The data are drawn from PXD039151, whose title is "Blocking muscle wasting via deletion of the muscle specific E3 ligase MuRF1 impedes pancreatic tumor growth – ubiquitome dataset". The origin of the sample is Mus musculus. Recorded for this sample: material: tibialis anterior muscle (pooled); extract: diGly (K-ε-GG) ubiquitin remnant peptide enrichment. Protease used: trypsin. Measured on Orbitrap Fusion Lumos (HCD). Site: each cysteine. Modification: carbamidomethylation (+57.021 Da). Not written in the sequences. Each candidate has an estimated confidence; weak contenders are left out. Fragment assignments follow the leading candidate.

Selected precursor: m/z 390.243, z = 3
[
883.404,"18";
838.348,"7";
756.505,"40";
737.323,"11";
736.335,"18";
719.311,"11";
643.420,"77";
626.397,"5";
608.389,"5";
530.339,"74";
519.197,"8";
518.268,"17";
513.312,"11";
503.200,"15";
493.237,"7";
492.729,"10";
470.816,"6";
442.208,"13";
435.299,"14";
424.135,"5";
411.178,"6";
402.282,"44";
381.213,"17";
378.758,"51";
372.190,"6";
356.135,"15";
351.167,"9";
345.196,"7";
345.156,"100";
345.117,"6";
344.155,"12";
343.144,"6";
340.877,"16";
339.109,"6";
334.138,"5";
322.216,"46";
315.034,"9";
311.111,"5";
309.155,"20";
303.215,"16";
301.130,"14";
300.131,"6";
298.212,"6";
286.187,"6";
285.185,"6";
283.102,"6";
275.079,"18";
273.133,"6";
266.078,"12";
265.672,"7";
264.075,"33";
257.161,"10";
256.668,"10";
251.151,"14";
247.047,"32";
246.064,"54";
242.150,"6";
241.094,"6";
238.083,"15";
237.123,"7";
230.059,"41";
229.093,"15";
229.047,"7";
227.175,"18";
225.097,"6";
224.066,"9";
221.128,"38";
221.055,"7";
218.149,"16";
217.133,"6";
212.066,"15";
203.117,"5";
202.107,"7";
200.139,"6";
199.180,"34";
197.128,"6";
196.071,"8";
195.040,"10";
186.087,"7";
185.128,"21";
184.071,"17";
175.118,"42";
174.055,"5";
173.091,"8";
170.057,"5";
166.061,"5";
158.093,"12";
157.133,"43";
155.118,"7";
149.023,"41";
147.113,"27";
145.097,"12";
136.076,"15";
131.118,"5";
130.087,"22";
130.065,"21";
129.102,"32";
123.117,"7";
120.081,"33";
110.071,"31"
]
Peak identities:
* 175.118 = y1
* 303.215 = y2
* 402.282 = y3
* 530.339 = y4
* 265.672 = y4^2
* 643.420 = y5
* 322.216 = y5^2
* 756.505 = y6
* 378.758 = y6^2
* 435.299 = y7^2
* 470.816 = y8^2
* 229.093 = b2
* 300.131 = b3
* 158.093 = y1-NH3
* 286.187 = y2-NH3
* 513.312 = y4-NH3
* 257.161 = y4-NH3^2
* 626.397 = y5-NH3
* 212.066 = b2-NH3
* 283.102 = b3-NH3
* 298.212 = internal-ALL
Peptide: NNALLLQVKR
Estimated probability: 99%
Close rivals: none found
Modifications: none
Chemical formula: C51H93N17O14
Calculated mass: 1167.7088 Da
Backbone bonds with an ion: 8 of 9
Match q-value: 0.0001
Protein: Titin (Ttn, A2ASS6)
Protein positions: 9190-9199
Species: Mus musculus
Order taken from the database: none